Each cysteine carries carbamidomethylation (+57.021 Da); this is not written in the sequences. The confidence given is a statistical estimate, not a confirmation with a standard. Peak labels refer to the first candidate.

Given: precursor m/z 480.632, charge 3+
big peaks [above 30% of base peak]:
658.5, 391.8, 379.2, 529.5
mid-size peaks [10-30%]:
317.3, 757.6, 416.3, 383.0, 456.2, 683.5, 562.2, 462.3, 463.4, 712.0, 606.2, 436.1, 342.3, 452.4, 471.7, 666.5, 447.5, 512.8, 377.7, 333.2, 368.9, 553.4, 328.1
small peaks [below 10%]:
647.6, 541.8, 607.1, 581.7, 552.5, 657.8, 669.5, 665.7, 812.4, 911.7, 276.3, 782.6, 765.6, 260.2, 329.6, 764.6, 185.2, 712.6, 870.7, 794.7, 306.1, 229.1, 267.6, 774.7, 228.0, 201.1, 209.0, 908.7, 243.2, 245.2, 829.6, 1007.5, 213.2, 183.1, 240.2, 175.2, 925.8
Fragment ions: y6 658.5, b7++ 391.8, y7++ 379.2, y5 529.5, y3 317.3, y7 757.6, y4 416.3, b7-H2O++ 383.0, b8++ 456.2, b6 683.5, y8++ 436.1, b6++ 342.3, b8-H2O++ 447.5, b9++ 512.8, b10-H2O++ or b5-NH3 553.4, b12++ or y12-H2O++ 647.6, b5-H2O 552.5, b8 911.7, b7 782.6, b7-NH3 765.6, y2 260.2, b7-H2O 764.6, y8 870.7
First choice: QKALELVELVGLK, 99%
Calculated mass: 1438.8759 Da; Bonds covered: 7 of 12; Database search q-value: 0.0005; Source protein: Methionine import ATP-binding protein MetN 2 (metN2, Q99VG8); Position in protein: 119-131; Measured neutral mass: 1438.874 Da; Stretches of unproven order: Q1-E5, L12-K13

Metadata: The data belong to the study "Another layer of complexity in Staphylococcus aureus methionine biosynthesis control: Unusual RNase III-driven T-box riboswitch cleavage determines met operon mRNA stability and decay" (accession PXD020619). The sample analysed here came from Staphylococcus aureus subsp. aureus str. Newman. Conditions of this sample: strain: Newman; material: cells; medium: chemically defined medium without methionine; treatment: methionine addition after methionine deprivation; dose: 10 mM methionine. Protein cleavage by trypsin. Expect fragment mass errors of up to 0.5 m/z.